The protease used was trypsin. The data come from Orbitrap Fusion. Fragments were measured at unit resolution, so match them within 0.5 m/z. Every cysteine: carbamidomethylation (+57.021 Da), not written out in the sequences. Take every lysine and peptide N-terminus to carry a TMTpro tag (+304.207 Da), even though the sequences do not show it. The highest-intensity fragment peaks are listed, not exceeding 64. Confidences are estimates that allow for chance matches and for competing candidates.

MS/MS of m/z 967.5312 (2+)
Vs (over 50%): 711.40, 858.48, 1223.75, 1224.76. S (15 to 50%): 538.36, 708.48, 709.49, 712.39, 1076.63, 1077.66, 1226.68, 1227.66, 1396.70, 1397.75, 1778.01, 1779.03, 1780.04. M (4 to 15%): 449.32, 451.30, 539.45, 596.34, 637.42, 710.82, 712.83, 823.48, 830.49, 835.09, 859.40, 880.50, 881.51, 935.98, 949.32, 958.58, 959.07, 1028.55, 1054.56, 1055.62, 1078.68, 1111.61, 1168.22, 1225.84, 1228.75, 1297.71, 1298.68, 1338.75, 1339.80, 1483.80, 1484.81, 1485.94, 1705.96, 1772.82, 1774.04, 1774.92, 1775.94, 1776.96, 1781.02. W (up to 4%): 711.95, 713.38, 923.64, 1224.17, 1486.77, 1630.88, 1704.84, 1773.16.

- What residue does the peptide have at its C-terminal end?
  Lysine, symbol K.

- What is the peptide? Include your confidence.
  GSFDFPVGDAVSK [firm]

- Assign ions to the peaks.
  b2	449.32
y1	451.30
y2	538.36
y2 13C	539.45
b3	596.34
y3	637.42
y4	708.48
y4 13C	709.49
b4	711.40
y5	823.48
a5	830.49
b5	858.48
b5 13C	859.40
y6	880.50
parent-H2O²⁺	958.58
b7	1054.56
y8	1076.63
y8 13C	1077.66
b8	1111.61
y9	1223.75
b9	1226.68
b9 13C	1227.66
b10	1297.71
y10	1338.75
y10 13C	1339.80
b11	1396.70
b11 13C	1397.75
b12	1483.80

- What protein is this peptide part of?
  Complement C4-B preproprotein (C4B, H9YW54), residues 917 to 929 (shared; other genes: 4).